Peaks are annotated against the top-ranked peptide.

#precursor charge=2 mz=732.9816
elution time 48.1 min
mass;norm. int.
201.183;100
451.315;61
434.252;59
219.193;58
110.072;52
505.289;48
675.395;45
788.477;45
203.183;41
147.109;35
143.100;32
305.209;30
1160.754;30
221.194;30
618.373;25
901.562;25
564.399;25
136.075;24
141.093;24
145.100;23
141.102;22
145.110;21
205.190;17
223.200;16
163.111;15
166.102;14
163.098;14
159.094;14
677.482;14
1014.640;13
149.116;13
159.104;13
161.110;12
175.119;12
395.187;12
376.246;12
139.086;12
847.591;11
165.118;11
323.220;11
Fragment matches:
y1: 451.315
b1: 434.252
b2: 505.289
b4: 675.395
b5: 788.477
whole tag: 305.209
b3: 618.373
b6: 901.562
y2: 564.399
y3: 677.482
b7: 1014.640
y5: 847.591
Ranked matches:
  [+304.2054]-EALGIILK[+304.2054]: 0.99
Molecular formula: C54[13C]14H121N15[15N]2O17
Monoisotopic mass: 1463.9537 Da
Mass error: -3.4 ppm
Backbone bonds with an ion: 7 of 7
Source protein: Calmodulin (PCOR1329_LOCUS26262, A0ABN9S3Y5)
Protein positions: 470-477
Observed mass: 1463.949 Da

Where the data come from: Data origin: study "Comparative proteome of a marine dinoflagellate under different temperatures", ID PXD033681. This sample is of Prorocentrum donghaiense origin. The digesting enzyme was trypsin. MS/MS on Q Exactive, fragmentation by HCD.